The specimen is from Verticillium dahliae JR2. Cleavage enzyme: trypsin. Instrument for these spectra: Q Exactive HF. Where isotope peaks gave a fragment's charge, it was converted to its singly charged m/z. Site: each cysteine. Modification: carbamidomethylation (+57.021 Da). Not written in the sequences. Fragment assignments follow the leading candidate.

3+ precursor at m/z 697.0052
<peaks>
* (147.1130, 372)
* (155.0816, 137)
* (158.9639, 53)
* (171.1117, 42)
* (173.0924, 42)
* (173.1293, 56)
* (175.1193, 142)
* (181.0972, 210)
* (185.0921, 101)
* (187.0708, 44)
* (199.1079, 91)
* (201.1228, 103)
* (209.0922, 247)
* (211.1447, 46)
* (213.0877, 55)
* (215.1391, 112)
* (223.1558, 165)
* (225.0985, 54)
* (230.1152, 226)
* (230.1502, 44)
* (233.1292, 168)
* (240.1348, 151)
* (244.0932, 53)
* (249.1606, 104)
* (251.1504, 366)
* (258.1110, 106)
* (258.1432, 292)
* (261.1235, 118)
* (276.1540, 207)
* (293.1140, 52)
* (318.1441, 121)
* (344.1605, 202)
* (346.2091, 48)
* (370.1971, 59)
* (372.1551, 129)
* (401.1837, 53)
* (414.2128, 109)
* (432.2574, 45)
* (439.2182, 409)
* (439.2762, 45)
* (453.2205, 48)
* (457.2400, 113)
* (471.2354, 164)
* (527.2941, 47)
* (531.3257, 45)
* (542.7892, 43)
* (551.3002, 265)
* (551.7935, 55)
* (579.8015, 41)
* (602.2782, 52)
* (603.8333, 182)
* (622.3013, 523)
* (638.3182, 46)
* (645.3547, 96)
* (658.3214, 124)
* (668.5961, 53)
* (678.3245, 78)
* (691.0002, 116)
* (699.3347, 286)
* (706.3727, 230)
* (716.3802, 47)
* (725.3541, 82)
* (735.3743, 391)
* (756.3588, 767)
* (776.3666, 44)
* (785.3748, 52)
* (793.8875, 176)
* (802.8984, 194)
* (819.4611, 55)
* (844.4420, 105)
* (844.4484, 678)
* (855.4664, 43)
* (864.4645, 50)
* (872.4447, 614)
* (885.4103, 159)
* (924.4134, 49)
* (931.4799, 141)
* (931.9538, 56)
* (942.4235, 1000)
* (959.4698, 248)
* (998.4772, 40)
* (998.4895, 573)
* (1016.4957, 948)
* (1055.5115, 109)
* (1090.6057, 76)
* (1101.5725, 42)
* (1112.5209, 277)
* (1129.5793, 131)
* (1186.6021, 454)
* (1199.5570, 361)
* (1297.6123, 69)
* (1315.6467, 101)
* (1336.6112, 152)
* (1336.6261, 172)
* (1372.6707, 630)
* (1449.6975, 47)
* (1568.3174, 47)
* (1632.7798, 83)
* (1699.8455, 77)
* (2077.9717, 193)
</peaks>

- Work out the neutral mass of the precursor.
  In daltons, 2087.994, from (m/z − 1.00728) × 3.

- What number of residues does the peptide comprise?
  The peptide has 18 residues.

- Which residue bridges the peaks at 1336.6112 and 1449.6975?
  Observed difference: 113.0863. Matching residue: leucine or isoleucine (L/I). Residue mass: 113.0841.

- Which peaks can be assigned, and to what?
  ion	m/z
y(1) +K	147.1130
y(2) +E	276.1540
y(3) +Y	439.2182
y(4) +Y	602.2782
y(5) +P	699.3347
y(6) +G	756.3588
y(7) +E	885.4103
y(8) +G	942.4235
y(9) +L	1055.5115
y(10) +G	1112.5209
y(11) +S	1199.5570
y(12) +H	1336.6112
y(13) +L	1449.6975
y(13)++	725.3541
y(14)++ +H	793.8875
y(15) +L	1699.8455
y(16)++ +Y	931.9538
y(2)-H2O	258.1432
y(8)-H2O	924.4134
y(14)-NH3++	785.3748
b(2)-H2O	209.0922
b(3)-H2O	372.1551
b(5)-H2O	622.3013
b(6)-H2O	735.3743
b(7)-H2O	872.4447
b(8)-H2O	959.4698
b(9)-H2O	1016.4957
b(10)-H2O	1129.5793
b(11)-H2O	1186.6021
b(12)-H2O	1315.6467
b(12)-H2O++	658.3214
b(13)-H2O	1372.6707
b(15)-H2O	1632.7798
a(2)	199.1079
precursor-H2O+++	691.0002
int GP	155.0816
int GL	171.1117
int GE	187.0708
int LH-CO	223.1558
int HS	225.0985
int PY-CO	233.1292
int GEG	244.0932
int LH	251.1504
int PY	261.1235
int YE	293.1140
int GPY	318.1441
int YLH	414.2128
int YLHL	527.2941

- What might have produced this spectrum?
  1) EPYLHLHSGLGEGPYYEK (99%)

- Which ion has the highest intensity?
  The annotation at m/z 942.4235 is y(8), which stands for the last 8 residues (GEGPYYEK), charge 1+.

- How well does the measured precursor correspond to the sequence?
  We calculate m/z 697.0057, so the error is -0.7 ppm.

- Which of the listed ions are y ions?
  y1, y2, y3, y4, y5, y6, y7, y8, y9, y10, y11, y12, y13, y14, y15 and y16.